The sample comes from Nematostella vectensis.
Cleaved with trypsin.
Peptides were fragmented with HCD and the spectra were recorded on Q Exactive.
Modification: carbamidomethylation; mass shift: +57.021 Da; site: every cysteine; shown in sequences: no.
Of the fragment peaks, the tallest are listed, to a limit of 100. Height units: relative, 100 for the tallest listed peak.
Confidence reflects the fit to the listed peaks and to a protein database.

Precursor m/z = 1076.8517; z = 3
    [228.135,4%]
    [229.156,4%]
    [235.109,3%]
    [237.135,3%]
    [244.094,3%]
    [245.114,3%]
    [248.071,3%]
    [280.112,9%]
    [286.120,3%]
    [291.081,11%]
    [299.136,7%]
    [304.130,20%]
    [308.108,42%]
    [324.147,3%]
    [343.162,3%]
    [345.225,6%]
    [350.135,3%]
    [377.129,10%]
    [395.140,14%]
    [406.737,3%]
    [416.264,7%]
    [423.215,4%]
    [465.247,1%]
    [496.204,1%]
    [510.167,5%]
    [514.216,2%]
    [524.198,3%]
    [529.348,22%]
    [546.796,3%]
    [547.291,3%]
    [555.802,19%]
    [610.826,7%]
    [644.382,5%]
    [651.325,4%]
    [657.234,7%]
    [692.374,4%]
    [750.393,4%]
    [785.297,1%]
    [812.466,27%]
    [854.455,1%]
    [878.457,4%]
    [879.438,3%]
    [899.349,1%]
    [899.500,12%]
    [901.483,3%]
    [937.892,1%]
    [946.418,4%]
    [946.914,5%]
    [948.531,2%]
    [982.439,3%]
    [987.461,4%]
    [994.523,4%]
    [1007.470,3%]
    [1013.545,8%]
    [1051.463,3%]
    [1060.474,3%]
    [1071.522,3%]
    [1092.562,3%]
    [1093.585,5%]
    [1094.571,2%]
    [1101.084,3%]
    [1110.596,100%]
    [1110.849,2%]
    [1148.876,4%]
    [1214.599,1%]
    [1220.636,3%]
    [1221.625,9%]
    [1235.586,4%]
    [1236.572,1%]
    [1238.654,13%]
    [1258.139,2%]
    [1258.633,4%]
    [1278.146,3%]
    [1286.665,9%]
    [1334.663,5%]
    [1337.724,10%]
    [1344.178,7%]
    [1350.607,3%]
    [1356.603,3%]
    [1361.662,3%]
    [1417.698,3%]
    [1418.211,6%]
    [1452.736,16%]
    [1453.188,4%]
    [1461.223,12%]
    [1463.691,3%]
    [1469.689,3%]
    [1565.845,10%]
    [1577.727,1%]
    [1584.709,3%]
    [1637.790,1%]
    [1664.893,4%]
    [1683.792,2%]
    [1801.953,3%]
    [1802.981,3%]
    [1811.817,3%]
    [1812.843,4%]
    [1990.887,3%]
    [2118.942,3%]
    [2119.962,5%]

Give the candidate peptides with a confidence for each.
FCSFDGANENVWHVLDVQPNSPADIAGLR [99%]

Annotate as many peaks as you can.
228.14 internal VQ | 235.11 internal SF | 237.14 internal HV | 244.09 internal NE | 248.07 internal CS | 280.11 a_2 | 299.14 internal PNS | 308.11 b_2 | 324.15 internal WH | 343.16 internal ENV | 345.23 y_3 | 350.14 internal SFD | 377.13 b_3-18 | 395.14 b_3 | 406.74 y_8^2 | 416.26 y_4 | 423.22 internal VWH | 465.25 internal HVLD | 510.17 internal CSFD | 524.20 b_4-18 | 529.35 y_5 | 546.80 y_11-18^2 | 547.29 y_11-17^2 | 555.80 y_11^2 | 610.83 y_12-18^2 | 644.38 y_6 | 657.23 b_5 | 785.30 b_7 | 812.47 y_8 | 899.35 b_8 | 899.50 y_9 | 901.48 y_17^2 | 937.89 b_16-17^2 | 946.42 b_16^2 | 946.91 b_16^2+i | 994.52 y_18^2 | 1013.55 y_10 | 1051.46 b_18-17^2 | 1092.56 y_20-17^2 | 1093.59 y_11-17 | 1101.08 y_20^2 | 1110.60 y_11 | 1220.64 y_12-18 | 1221.63 y_12-17 | 1238.65 y_12 | 1258.14 y_23^2 | 1258.63 y_23^2+i | 1278.15 y_24-17^2 | 1286.67 y_24^2 | 1337.72 y_13 | 1344.18 y_25^2 | 1350.61 b_24^2 | 1417.70 y_26^2 | 1418.21 y_26^2+i | 1452.74 y_14 | 1461.22 y_27^2 | 1565.85 y_15 | 1664.89 y_16 | 1801.95 y_17 | 1990.89 b_17 | 2118.94 b_18 | 2119.96 b_18+i